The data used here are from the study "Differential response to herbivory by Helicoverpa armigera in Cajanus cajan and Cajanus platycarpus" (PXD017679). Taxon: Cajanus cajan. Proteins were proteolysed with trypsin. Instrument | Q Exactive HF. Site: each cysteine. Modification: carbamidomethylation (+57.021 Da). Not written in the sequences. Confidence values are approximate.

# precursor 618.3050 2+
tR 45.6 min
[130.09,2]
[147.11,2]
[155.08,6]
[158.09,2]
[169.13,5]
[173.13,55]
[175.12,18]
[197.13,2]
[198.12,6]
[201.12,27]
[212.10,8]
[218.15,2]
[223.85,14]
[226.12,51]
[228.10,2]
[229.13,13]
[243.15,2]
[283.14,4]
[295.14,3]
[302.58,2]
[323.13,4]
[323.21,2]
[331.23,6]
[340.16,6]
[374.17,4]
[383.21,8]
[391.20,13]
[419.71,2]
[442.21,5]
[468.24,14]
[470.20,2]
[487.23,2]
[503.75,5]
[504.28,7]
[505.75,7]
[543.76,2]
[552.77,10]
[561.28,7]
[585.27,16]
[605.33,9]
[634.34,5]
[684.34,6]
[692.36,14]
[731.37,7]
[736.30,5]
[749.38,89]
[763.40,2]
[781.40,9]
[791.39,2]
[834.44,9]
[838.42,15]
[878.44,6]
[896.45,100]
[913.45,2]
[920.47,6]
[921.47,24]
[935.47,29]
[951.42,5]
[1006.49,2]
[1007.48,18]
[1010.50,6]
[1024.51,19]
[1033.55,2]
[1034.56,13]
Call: GGPQFGSTISER [0.99]
Chemical formula: C52H82N16O19
Theoretical neutral mass: 1234.5942 Da
Explained intensity: 54%
Bond coverage: 8 of 11
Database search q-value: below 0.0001
Taxon: Cajanus cajan
Order not fixed by the main ion series: I9-E11
Peaks accounted for: 155.08 GP internal | 158.09 y_1-NH3 | 175.12 y_1 | 198.12 PQ-CO internal | 212.10 b_3 | 226.12 PQ internal | 283.14 GPQ internal | 323.13 b_4-NH3 | 340.16 b_4 | 374.17 y_3-NH3 | 470.20 b_5-NH3 | 487.23 b_5 | 503.75 y_9-H2O++ | 504.28 y_4 | 552.77 y_10-NH3++ | 561.28 y_10++ | 605.33 y_5 | 692.36 y_6 | 731.37 y_7-H2O | 749.38 y_7 | 878.44 y_8-H2O | 896.45 y_8 | 1006.49 y_9-H2O | 1007.48 y_9-NH3 | 1024.51 y_9
Apparently also in the isolation window: TVISAQTSDLAK (2+, m/z 617.34): 147.11 y_1 | 201.12 b_2 | 218.15 y_2 | 331.23 y_3 | 634.34 y_6 | 920.47 y_9 | 1033.55 y_10